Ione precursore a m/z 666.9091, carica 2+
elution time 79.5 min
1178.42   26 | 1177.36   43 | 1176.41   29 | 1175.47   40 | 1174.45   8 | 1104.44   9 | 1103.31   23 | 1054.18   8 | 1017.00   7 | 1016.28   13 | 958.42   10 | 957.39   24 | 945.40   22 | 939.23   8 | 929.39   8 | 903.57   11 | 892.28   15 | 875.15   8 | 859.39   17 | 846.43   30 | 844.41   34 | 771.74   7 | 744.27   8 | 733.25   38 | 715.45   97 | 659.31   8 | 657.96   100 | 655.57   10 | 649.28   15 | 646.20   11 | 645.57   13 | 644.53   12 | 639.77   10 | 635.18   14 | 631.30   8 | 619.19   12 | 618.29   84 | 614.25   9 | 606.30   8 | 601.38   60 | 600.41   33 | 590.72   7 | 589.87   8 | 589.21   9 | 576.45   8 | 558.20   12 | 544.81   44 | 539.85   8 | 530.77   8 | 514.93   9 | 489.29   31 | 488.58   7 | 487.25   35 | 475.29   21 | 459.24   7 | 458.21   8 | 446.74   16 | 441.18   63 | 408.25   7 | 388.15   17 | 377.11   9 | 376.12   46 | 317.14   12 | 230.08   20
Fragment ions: y1 376.12 | y2 489.29 | y3 618.29 | y4 733.25 | y5 846.43 | y6 945.40 | b1 317.14 | b2 388.15 | b3 487.25 | b4 600.41 | b5 715.45 | b6 844.41 | b7 957.39 | precursor-H2O++ 657.96 | y1 13C 377.11 | y3 13C 619.19 | b7 13C 958.42
Possible sequences:
  [TMT6plex]-SAVLDELK[TMT6plex] (99%)
Theoretical neutral mass: 1331.8066 Da; Precursor error: -2.2 ppm; Share of listed intensity explained: 46%; Cleavages seen: 7 of 7; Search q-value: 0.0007; Source protein: Carbamoyl-phosphate synthase [ammonia], mitochondrial (Cps1, Q8C196); Organism: Mus musculus; Precursor neutral mass: 1331.804 Da; Specificity: one end was not made by the enzyme; Stretches of unproven order: none

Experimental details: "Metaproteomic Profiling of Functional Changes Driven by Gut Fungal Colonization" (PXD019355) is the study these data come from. The sample comes from Mus musculus. Experimental condition: material: jejunal tissue. Digested with trypsin. Mass spectrometer: Orbitrap Fusion Lumos. Fragmentation method: CID. Fragment tolerance: 0.5 m/z.